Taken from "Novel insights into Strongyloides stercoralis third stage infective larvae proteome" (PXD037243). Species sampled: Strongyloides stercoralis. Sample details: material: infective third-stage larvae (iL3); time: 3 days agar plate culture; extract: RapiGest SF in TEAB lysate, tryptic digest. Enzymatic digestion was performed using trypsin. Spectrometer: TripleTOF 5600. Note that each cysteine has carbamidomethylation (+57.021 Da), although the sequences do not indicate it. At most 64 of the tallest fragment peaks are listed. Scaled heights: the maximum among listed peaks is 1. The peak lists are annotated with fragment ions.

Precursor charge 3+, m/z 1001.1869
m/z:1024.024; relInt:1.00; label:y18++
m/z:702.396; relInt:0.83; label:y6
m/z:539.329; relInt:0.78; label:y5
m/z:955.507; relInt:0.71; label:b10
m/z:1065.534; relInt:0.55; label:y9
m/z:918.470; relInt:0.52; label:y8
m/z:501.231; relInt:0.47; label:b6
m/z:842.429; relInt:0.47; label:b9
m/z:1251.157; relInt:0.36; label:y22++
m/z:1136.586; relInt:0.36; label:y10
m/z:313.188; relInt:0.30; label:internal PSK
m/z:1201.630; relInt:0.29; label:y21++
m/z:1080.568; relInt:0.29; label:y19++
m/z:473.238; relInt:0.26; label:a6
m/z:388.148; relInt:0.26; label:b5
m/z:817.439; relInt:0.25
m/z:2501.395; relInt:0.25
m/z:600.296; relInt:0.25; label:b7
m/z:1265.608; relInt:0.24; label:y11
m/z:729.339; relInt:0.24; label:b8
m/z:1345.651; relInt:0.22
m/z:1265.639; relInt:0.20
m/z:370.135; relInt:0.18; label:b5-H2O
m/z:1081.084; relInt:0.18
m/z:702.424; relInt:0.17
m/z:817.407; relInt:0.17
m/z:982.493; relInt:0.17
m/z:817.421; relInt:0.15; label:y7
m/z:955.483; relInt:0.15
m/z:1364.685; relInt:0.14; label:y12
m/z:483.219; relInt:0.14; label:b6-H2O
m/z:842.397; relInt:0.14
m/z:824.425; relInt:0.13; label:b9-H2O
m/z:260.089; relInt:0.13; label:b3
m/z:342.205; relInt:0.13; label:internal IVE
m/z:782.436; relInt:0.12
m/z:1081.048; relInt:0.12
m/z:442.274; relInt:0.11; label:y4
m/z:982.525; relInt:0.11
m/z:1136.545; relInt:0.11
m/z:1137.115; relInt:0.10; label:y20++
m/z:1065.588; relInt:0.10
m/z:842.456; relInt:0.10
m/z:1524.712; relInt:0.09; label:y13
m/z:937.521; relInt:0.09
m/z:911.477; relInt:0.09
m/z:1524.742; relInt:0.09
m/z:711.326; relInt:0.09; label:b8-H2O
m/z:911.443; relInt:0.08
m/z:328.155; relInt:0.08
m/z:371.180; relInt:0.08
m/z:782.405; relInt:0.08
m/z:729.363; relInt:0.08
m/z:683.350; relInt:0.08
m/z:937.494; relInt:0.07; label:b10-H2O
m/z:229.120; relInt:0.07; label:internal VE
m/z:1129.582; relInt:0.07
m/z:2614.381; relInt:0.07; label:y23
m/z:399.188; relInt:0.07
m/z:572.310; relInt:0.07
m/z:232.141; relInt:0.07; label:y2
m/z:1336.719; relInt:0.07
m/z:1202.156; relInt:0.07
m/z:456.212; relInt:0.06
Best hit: SGDAGIVELIPSKPLCVEAFTDYPPLGR
Confidence: confident, 99%
Modified residues: only the fixed ones | Chemical formula: C135H213N33O42S | Precursor error: +4.1 ppm | Share of listed intensity explained: 72% | Cleavages seen: 18 of 27 | Stretches of unproven order: S1-D3, A4-G5, P11-L15, P25-L26, G27-R28